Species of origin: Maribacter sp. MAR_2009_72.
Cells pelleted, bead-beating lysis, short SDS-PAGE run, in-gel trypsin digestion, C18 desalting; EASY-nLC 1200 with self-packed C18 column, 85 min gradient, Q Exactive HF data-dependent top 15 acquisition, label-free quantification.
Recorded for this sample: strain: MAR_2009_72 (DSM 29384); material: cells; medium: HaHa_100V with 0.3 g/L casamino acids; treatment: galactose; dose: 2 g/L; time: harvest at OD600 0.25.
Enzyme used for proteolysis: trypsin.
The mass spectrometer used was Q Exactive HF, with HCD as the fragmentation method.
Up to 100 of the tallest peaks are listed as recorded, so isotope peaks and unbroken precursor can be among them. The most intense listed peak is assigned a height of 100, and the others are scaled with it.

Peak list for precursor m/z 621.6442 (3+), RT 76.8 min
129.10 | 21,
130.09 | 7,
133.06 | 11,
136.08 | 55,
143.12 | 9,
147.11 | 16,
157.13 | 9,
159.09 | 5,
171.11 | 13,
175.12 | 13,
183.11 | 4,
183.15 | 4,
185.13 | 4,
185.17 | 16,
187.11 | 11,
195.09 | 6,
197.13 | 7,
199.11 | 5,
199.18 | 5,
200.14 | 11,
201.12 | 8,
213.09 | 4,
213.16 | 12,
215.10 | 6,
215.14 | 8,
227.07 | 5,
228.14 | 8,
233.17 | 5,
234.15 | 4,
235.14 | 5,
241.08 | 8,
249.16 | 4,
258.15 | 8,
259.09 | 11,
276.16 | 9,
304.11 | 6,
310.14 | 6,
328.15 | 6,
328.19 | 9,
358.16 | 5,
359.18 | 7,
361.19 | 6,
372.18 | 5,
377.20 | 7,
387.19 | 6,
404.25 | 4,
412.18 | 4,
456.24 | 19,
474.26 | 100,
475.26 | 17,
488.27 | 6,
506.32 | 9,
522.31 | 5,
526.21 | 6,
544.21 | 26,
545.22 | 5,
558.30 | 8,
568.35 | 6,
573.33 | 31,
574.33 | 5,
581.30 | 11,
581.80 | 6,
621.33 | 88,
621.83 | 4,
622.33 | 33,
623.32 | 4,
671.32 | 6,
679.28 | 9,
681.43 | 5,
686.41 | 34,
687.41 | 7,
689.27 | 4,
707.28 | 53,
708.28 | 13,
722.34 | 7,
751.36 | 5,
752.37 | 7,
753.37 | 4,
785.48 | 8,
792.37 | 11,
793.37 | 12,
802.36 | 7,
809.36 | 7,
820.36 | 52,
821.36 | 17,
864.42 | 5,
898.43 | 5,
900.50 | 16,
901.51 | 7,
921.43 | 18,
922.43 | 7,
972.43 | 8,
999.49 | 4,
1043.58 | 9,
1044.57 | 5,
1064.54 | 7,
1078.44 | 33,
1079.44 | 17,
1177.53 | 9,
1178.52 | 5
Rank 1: HGFSDYLEEVLVPTEK
Match confidence: 99%
Modified residues: none
Chemical formula: C85H127N19O28
Calculated mass: 1861.9098 Da
Precursor mass error: +0.5 ppm
Explained intensity: 58%
Bonds covered: 11 of 15
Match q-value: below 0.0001
From protein: Transcription termination/antitermination protein NusG (nusG, A0A223V834)
Location: 33-48
Peak assignments: 147.11 (y1 +K); 276.16 (y2 +E); 377.20 (y3 +T); 474.26 (y4 +P); 573.33 (y5 +V); 686.41 (y6 +L); 785.48 (y7 +V); 195.09 (b2 +HG); 544.21 (b5 +FSD); 707.28 (b6 +Y); 820.36 (b7 +L); 1078.44 (b9 +EE); 1177.53 (b10 +V); 129.10 (y1-H2O); 130.09 (y1-NH3); 258.15 (y2-H2O); 456.24 (y4-H2O); 752.37 (y13-H2O++); 526.21 (b5-H2O); 689.27 (b6-H2O); 802.36 (b7-H2O); 679.28 (a6); 792.37 (a7); 171.11 (internal PT-CO); 185.17 (internal VL-CO); 197.13 (internal VP); 199.11 (internal PT); 213.16 (internal VL); 241.08 (internal EE-H2O); 259.09 (internal EE); 310.14 (internal PTE-H2O); 328.15 (internal PTE); 358.16 (internal EEV); 372.18 (internal LEE); 136.08 (immonium Y); 475.26 (y4 isotope); 545.22 (b5 isotope); 574.33 (y5 isotope); 687.41 (y6 isotope); 708.28 (b6 isotope); 821.36 (b7 isotope); 1079.44 (b9 isotope)